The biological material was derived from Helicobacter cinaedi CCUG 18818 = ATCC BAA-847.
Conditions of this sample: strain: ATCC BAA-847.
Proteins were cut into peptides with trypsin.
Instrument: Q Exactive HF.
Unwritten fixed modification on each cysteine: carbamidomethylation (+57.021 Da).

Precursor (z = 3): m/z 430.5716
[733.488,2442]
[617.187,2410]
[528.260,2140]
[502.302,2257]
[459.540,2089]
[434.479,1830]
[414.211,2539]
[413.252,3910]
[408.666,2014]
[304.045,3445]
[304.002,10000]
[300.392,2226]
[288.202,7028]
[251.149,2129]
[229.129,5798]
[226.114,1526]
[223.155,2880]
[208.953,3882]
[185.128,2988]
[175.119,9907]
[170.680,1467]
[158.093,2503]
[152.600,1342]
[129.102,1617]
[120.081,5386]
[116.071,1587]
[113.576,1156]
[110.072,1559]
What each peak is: y(1) (175.119), y(2) (288.202), y(4) (502.302), b(2) (251.149), b(3) (414.211), b(4) (528.260), y(1)-NH3 (158.093), a(2) (223.155), imm H (110.072), imm F (120.081)
Potential peptides:
  HIYNFLVDLR - 0.99
Modifications: none | Chemical formula: C61H92N16O15 | Monoisotopic mass: 1288.6928 Da | Error: +0.1 ppm | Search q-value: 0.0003 | Residues the ladder does not order: H1-I2, F5-L6, V7-D8